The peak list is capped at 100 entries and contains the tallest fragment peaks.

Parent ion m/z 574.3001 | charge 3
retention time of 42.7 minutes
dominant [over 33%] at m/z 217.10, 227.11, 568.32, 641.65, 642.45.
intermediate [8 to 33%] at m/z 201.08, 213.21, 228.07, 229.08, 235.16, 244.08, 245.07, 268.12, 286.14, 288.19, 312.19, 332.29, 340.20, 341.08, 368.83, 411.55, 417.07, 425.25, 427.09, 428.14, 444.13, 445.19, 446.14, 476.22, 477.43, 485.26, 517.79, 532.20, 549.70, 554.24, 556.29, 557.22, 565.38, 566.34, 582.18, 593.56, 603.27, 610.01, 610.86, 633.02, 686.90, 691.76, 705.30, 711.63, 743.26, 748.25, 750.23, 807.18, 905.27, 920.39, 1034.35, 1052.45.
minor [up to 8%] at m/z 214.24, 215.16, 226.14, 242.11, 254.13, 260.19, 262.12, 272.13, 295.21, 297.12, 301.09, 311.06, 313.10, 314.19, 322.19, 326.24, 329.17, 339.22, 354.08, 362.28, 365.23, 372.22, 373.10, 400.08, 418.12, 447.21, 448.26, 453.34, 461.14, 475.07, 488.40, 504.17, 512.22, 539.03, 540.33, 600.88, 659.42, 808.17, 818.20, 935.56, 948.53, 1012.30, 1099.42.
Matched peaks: y5 (603.27), y6 (750.23), y7 (807.18), y10^2+ (549.70), y11^2+ (593.56), y12^2+ (641.65), y14^2+ (748.25), b2 (227.11), b3 (340.20), a3 or b6^2+ (312.19), b10-H2O^2+ or y8^2+ (477.43), precursor-H2O^3+ (568.32), y7 isotope (808.17)
Potential peptides:
1) LLIVPSSGFGM(ox)SGHFR [99%]
PTMs: oxidation on M11; Monoisotopic mass: 1719.8767 Da; Mass error: +1.1 ppm; Explained intensity: 22%; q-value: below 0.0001; Precursor neutral mass: 1719.878 Da; Residues the ladder does not order: S7-F9, S12-R16

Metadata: The sample analysed here came from Bacillus subtilis subsp. subtilis NCIB 3610 = ATCC 6051 = DSM 10. Experimental condition: strain: NCIB 3610; material: pellicle biofilm cells; time: 28 h. Cleavage enzyme: trypsin. Fragmented using HCD. The fragment scans are low resolution (about ±0.5 m/z).